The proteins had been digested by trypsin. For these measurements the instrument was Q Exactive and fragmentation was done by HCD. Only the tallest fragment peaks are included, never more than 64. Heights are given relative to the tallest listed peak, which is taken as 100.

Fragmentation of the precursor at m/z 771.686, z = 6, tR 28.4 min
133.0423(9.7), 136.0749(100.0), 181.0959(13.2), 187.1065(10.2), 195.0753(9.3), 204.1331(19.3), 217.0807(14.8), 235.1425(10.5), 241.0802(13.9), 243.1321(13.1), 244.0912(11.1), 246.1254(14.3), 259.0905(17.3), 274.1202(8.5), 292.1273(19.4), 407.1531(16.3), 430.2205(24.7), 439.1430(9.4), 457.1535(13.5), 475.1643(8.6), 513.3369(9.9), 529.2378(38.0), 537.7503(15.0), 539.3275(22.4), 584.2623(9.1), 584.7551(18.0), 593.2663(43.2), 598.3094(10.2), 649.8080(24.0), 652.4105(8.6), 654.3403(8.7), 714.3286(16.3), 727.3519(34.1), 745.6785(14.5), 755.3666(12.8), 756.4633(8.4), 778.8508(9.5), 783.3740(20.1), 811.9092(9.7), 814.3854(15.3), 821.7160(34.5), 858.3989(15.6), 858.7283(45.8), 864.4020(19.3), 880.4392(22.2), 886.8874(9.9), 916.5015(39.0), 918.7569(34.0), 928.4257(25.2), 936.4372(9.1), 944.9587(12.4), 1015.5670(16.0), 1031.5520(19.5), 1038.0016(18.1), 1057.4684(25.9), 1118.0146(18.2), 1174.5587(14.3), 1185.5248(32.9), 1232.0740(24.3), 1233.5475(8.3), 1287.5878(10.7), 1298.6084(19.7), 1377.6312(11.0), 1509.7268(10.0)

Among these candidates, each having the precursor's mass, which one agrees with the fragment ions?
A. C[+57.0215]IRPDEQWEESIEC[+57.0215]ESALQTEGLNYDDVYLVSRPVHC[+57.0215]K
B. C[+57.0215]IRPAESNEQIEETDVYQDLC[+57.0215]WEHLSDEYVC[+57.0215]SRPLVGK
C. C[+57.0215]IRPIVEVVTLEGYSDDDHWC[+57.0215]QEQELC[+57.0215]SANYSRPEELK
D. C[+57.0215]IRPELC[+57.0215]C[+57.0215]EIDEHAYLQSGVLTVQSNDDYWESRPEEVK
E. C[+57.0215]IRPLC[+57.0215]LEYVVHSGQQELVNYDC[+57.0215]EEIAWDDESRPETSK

(B)
Looking at matched b and y ions, we get 2 for A, 36 for B, 3 for C, 2 for D and 2 for E.

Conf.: 0.99
Matched peaks:
133.0423  a1+
136.0749  immonium Y
187.1065  y2-NH3+
204.1331  y2+
217.0807  internal ES
241.0802  internal EE-H2O
243.1321  internal IE
244.0912  internal NE
246.1254  a2+
259.0905  internal EE
274.1202  b2+
292.1273  internal YQ
407.1531  internal YQD
430.2205  b3+
475.1643  internal EETD
513.3369  y5+
529.2378  b9++
584.2623  b10-H2O++
584.7551  b10-NH3++
593.2663  b10++
598.3094  b5+
649.8080  b11++
652.4105  y6-NH3+
654.3403  y11++
714.3286  b12++
727.3519  b6+
745.6785  y18+++
755.3666  y13++
756.4633  y7+
778.8508  b13++
783.3740  y19+++
811.9092  y14++
814.3854  b7+
821.7160  y20+++
864.4020  y21+++
880.4392  y15++
886.8874  b15++
916.5015  y8+
918.7569  y22+++
928.4257  b8+
944.9587  y16++
1015.5670  y9+
1038.0016  y17++
1057.4684  b9+
1118.0146  y18++
1174.5587  y19++
1185.5248  b10+
1232.0740  y20++
1287.5878  y21-NH3++
1298.6084  b11+
1377.6312  y22++
1509.7268  y13+